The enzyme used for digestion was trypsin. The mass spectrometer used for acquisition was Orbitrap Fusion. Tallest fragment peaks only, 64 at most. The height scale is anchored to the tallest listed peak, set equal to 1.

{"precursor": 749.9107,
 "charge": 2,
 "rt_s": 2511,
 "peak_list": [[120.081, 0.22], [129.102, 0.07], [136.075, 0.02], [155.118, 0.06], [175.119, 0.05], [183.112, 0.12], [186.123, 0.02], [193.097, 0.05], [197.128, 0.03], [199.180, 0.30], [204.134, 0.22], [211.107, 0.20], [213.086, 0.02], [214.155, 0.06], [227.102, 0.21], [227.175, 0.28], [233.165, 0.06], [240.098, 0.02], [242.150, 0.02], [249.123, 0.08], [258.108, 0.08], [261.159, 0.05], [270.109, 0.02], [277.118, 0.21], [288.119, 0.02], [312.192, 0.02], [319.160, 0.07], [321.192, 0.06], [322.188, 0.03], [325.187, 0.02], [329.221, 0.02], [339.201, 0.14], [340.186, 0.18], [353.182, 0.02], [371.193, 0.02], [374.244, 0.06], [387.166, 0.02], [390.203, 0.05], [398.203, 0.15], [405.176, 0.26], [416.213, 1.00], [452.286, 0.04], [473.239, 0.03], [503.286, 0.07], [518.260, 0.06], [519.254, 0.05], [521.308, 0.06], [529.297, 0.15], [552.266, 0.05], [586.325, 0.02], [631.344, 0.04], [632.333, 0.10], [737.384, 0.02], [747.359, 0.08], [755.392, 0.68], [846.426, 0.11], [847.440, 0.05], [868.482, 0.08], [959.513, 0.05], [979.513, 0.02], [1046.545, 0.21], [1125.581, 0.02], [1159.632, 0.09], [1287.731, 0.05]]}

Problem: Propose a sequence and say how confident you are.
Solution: LLFEQIPEIPDGK [confident, 99%]

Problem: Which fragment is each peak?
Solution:
immonium F	120.081
y1-H2O	129.102
y2-H2O	186.123
a2	199.180
y2	204.134
int PD	213.086
int QI-CO	214.155
int PE	227.102
b2	227.175
int LF-CO	233.165
int EQ-H2O	240.098
int QI	242.150
int FE-CO	249.123
int EQ	258.108
int LF	261.159
int PDG	270.109
int FE	277.118
y3	319.160
int QIP	339.201
int IPE	340.186
int EQI-H2O	353.182
int EQI	371.193
b3	374.244
int FEQ-H2O	387.166
int LFE	390.203
y4-H2O	398.203
int FEQ	405.176
y4	416.213
b4	503.286
int LFEQ	518.260
y5	529.297
int PEIPD	552.266
b5	631.344
y7-H2O	737.384
y7	755.392
y8	868.482
y9-NH3	979.513
y10	1125.581

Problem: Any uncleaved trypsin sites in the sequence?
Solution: Count: 0.